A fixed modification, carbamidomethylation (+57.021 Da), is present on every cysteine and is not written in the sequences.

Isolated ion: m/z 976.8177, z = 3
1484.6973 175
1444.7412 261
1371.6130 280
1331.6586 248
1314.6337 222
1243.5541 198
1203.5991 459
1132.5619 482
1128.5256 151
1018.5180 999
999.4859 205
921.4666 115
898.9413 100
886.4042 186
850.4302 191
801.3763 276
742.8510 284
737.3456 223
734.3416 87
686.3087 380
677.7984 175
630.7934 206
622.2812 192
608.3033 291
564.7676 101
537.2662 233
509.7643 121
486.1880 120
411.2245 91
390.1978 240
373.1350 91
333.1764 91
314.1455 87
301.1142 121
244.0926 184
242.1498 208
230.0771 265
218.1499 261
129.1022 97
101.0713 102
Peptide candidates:
1. DNANANKGTLEDQIIQANPALEAFGN[+0.9840]AK [99%]
Modified residues: deamidation on N26
Formula: C124H198N36O46
Mass error: +1.8 ppm
Matched intensity: 93%
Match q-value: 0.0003
Source protein: Myosin-6 (MYH6, P13533)
Residues: 208-235
Order taken from the database: D1-N2, N4-T9, A27-K28
Ions assigned: 218.1499 -> y2 | 333.1764 -> y3 | 390.1978 -> y4 | 537.2662 -> y5 | 608.3033 -> y6 | 737.3456 -> y7 | 850.4302 -> y8 | 921.4666 -> y9 | 1018.5180 -> y10 | 509.7643 -> y10(2+) | 1132.5619 -> y11 | 1203.5991 -> y12 | 1331.6586 -> y13 | 1444.7412 -> y14 | 230.0771 -> b2 | 301.1142 -> b3 | 886.4042 -> b9 | 999.4859 -> b10 | 1128.5256 -> b11 | 564.7676 -> b11(2+) | 1243.5541 -> b12 | 622.2812 -> b12(2+) | 1371.6130 -> b13 | 686.3087 -> b13(2+) | 1484.6973 -> b14 | 742.8510 -> b14(2+) | 898.9413 -> b17(2+) | 129.1022 -> y1-H2O | 1314.6337 -> y13-NH3 | 677.7984 -> b13-NH3(2+) | 734.3416 -> b14-NH3(2+) | 242.1498 -> internal QI | 244.0926 -> internal DQ | 314.1455 -> internal QAN | 373.1350 -> internal EDQ | 411.2245 -> internal PALE | 101.0713 -> imm(Q)

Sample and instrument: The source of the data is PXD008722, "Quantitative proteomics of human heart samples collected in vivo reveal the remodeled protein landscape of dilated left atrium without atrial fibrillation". Source species: Homo sapiens. Conditions of this sample: material: right atrium biopsy; clinical group: mitral valve regurgitation; fraction: 11. The peptides come from proteins digested with trypsin. Fragment spectra were generated by HCD and measured on Q Exactive.